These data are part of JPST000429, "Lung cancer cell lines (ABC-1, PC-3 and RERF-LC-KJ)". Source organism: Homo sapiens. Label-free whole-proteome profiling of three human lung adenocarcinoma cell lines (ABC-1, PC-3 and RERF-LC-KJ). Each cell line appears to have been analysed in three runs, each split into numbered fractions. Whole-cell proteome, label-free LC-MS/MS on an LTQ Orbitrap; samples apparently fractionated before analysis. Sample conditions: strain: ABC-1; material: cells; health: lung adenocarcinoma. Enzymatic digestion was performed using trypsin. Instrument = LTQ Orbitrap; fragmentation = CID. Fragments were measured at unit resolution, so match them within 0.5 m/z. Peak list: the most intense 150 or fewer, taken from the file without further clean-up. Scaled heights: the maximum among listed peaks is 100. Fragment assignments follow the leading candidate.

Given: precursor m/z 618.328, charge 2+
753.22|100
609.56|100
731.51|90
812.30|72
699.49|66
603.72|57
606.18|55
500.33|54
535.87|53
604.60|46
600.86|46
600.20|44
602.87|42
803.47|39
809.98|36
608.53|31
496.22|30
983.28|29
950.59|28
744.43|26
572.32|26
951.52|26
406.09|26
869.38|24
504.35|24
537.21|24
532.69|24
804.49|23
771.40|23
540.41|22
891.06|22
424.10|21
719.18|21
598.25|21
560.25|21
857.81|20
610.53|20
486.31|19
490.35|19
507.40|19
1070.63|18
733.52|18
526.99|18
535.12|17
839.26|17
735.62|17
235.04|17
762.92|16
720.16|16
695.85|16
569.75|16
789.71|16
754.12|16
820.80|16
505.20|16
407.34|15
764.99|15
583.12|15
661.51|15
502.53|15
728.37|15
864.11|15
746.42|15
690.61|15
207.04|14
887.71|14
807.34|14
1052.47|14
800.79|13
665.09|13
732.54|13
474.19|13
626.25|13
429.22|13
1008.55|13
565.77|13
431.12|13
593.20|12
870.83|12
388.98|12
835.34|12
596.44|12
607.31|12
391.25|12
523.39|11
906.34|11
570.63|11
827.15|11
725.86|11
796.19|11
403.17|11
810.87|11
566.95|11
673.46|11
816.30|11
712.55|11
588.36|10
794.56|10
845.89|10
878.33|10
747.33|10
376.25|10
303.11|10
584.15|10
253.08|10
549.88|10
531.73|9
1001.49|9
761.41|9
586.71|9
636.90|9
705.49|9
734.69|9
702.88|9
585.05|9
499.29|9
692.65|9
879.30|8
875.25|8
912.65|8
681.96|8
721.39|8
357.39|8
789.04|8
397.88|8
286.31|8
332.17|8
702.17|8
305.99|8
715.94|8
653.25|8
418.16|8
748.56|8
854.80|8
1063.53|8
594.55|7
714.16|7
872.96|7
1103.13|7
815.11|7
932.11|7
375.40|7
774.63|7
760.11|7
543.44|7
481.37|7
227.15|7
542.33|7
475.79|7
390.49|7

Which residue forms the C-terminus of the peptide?
Phenylalanine, F.

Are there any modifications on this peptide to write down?
No.

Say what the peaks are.
253.08	y2+
424.10	y4+
429.22	b4+
500.33	b5+
537.21	y5+
609.56	precursor-H2O++
665.09	y6+
699.49	b7+
807.34	y8+
812.30	b8+
869.38	b9+
878.33	y9+
1052.47	b11-H2O+

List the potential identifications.
LPFAAAQIGNSF
Confidence: 0.99

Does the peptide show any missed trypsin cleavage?
None.

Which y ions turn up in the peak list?
y2, y4, y5, y6, y8 and y9.

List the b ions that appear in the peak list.
b4, b5, b7, b8 and b9.